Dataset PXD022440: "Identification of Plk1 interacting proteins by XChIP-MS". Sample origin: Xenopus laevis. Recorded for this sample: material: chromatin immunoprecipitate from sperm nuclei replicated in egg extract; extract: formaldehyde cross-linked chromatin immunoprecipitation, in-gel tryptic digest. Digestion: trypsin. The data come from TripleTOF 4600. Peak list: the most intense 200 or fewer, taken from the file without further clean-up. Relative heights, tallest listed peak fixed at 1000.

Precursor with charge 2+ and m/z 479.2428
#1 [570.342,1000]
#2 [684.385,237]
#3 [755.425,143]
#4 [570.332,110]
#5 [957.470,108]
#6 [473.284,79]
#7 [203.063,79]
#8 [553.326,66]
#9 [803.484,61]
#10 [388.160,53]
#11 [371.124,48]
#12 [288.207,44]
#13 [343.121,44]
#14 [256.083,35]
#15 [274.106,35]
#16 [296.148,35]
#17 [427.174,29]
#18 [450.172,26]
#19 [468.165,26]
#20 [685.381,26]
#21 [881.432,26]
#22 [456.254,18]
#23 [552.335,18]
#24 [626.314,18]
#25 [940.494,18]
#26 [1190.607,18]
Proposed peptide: SDANPANIR (0.99)
Modified residues: none | Molecular formula: C38H64N14O15 | Monoisotopic mass: 956.4676 Da | Precursor mass error: +3.6 ppm | Bonds covered: 5 of 8 | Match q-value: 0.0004 | Precursor neutral mass: 956.471 Da | Order not fixed by the main ion series: S1-D2, A6-N7, I8-R9
Matched peaks:
- b_2, 203.063
- b_3, 274.106
- y_2, 288.207
- b_4-NH3, 371.124
- y_4-NH3, 456.254
- b_5-NH3, 468.165
- y_4, 473.284
- y_5, 570.332
- y_6, 684.385
- y_7, 755.425